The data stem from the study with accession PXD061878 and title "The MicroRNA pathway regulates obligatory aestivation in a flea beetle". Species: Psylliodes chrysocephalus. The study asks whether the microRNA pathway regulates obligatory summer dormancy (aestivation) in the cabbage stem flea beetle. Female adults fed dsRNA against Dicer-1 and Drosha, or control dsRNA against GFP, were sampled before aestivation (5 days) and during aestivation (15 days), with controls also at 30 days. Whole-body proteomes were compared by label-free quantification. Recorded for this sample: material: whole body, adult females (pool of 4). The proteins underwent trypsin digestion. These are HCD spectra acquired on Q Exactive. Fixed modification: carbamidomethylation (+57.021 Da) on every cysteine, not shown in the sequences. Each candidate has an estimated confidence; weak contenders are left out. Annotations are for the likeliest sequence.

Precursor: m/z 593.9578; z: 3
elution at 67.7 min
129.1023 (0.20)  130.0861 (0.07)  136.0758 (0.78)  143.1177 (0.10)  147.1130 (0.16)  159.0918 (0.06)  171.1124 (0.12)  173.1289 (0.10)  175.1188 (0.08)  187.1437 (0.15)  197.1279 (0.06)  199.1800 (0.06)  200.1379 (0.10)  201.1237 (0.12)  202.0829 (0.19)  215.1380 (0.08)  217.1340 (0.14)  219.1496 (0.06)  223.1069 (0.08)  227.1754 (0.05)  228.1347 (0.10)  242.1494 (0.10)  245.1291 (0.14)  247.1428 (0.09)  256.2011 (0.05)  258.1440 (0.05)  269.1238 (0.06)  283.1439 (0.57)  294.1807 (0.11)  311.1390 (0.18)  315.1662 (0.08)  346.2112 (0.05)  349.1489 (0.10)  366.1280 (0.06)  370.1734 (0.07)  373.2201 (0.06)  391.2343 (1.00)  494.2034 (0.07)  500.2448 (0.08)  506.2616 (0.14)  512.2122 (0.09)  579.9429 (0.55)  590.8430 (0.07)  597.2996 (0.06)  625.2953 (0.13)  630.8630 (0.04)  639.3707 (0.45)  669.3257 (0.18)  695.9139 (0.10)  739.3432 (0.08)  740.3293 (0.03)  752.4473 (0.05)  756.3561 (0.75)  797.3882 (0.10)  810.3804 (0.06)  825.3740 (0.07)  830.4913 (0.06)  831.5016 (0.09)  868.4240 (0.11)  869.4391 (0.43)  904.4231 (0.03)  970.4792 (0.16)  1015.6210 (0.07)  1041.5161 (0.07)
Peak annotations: 147.1130 is y1 | 294.1807 is y2 | 391.2343 is y3 | 506.2616 is y4 | 669.3257 is y5 | 756.3561 is y6 | 869.4391 is y7 | 970.4792 is y8 | 1041.5161 is y9 | 311.1390 is b2 | 512.2122 is b4 | 625.2953 is b5 | 739.3432 is b6 | 810.3804 is b7 | 129.1023 is y1-18 | 130.0861 is y1-17 | 494.2034 is b4-18 | 283.1439 is a2 | 370.1734 is a3 | 597.2996 is a5 | 173.1289 is int LS-28 | 187.1437 is int TL-28 | 197.1279 is int TL-18 | 200.1379 is int NL-28 | 201.1237 is int LS | 202.0829 is int SN | 215.1380 is int TL | 217.1340 is int PF-28 | 228.1347 is int NL | 245.1291 is int PF | 315.1662 is int SNL | 349.1489 is int FSN | 366.1280 is int SYD | 136.0758 is Imm-Y
Peptide: YFSNLNATLSYDPFK
Confidence: 99%
Lower-ranked matches: -
Elemental formula: C84H118N18O25; Theoretical neutral mass: 1778.8516 Da; Error: +0.0 ppm; Bond coverage: 12 of 14; Protein match: Trifunctional enzyme subunit alpha, mitochondrial (PSYICH_LOCUS4018, A0A9P0CMP8); Organism: Psylliodes chrysocephalus; Precursor neutral mass: 1778.852 Da